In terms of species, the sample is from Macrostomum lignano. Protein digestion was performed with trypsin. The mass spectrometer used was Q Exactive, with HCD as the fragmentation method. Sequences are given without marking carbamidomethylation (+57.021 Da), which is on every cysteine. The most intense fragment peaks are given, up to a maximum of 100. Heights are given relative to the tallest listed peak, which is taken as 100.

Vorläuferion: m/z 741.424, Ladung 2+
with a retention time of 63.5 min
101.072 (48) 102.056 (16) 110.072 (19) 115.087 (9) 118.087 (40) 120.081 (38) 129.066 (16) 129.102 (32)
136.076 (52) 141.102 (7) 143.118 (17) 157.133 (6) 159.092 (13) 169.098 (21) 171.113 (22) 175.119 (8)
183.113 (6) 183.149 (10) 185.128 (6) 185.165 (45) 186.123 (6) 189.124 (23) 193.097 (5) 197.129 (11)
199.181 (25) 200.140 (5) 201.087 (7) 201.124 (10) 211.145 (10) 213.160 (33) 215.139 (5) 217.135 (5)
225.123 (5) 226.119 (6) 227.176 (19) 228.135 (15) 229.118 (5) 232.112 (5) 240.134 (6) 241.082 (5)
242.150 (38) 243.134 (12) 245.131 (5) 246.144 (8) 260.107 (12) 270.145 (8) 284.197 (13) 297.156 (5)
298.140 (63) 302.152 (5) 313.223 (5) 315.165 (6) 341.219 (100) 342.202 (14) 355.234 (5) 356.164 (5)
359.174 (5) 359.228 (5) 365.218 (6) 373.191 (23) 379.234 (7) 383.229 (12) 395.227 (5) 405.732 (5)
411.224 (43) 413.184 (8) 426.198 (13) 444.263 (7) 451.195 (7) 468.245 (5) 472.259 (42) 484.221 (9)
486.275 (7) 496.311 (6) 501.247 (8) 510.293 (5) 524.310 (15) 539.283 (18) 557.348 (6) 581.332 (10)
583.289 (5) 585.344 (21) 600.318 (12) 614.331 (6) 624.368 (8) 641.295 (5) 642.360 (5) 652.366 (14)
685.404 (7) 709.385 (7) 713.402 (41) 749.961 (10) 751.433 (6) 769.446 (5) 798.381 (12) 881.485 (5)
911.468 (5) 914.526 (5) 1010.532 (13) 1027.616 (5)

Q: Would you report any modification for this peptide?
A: The answer is no.

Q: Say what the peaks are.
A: 118.087 y1; 189.124 y2; 246.144 y3; 359.228 y4; 769.446 y8; 213.160 b2; 341.219 b3; 472.259 b4; 585.344 b5; 642.360 b6; 713.402 b7; 881.485 b9; 1010.532 b10; 171.113 y2-H2O; 228.135 y3-H2O; 751.433 y8-H2O; 185.165 a2; 313.223 a3; 444.263 a4; 557.348 a5; 685.404 a7; 226.119 int GAP; 240.134 int APA; 242.150 int IGA; 284.197 int LLG; 297.156 int GAPA; 298.140 int PAE; 302.152 int MIG; 355.234 int LLGA; 373.191 int IQM; 411.224 int PAEL; 486.275 int IQMI; 524.310 int PAELL; 581.332 int PAELLG; 101.072 Q immonium; 102.056 E immonium

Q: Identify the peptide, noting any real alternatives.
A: VIQMIGAPAELLGAV [secure]

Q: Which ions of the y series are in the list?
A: y1, y2, y3, y4 and y8.

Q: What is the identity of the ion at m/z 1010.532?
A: That's b10 at m/z 1010.532, in other words the first 10 residues (VIQMIGAPAE), charge 1+.

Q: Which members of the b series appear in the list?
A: b2, b3, b4, b5, b6, b7, b9 and b10.